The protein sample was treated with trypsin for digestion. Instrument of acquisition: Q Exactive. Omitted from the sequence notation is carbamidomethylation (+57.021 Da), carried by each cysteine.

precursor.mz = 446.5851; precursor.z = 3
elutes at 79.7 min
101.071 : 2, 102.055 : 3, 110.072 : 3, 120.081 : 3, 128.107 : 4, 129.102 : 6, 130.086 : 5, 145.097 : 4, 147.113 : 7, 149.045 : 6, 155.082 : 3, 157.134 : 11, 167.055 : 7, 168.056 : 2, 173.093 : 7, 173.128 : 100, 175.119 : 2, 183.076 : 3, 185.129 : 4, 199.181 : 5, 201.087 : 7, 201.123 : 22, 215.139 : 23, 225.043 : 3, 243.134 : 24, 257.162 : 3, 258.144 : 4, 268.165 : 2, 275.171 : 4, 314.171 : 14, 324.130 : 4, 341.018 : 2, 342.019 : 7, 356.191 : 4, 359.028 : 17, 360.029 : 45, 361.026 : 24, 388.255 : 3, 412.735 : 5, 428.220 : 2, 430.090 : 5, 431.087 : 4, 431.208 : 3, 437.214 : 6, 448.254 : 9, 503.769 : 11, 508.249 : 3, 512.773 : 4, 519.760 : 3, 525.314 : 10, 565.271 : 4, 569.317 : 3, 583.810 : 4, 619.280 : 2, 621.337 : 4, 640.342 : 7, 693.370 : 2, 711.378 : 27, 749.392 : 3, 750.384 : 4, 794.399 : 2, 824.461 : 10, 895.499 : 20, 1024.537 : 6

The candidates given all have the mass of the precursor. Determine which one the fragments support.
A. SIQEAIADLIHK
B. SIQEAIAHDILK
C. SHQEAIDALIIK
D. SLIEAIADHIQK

D. b and y ions matched in the spectrum: 3 for A, 3 for B, 1 for C and 15 for D.

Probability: 99%
Interpreted peaks: 101.071 -> imm Q; 102.055 -> imm E; 110.072 -> imm H; 129.102 -> y1-H2O; 130.086 -> y1-NH3; 147.113 -> y1; 157.134 -> internal AI-CO; 173.093 -> internal EA-CO; 173.128 -> a2; 183.076 -> internal EA-H2O; 185.129 -> internal AI; 201.087 -> internal EA; 201.123 -> b2; 215.139 -> internal IE-CO; 243.134 -> internal IE; 257.162 -> y2-H2O; 258.144 -> y2-NH3; 275.171 -> y2; 314.171 -> internal IEA; 324.130 -> internal ADH; 356.191 -> y6++; 388.255 -> y3; 412.735 -> y7++; 437.214 -> internal IADH; 448.254 -> y8++; 503.769 -> y9-H2O++; 512.773 -> y9++; 525.314 -> y4; 569.317 -> y10++; 640.342 -> y5; 693.370 -> y6-H2O; 711.378 -> y6; 824.461 -> y7; 895.499 -> y8; 1024.537 -> y9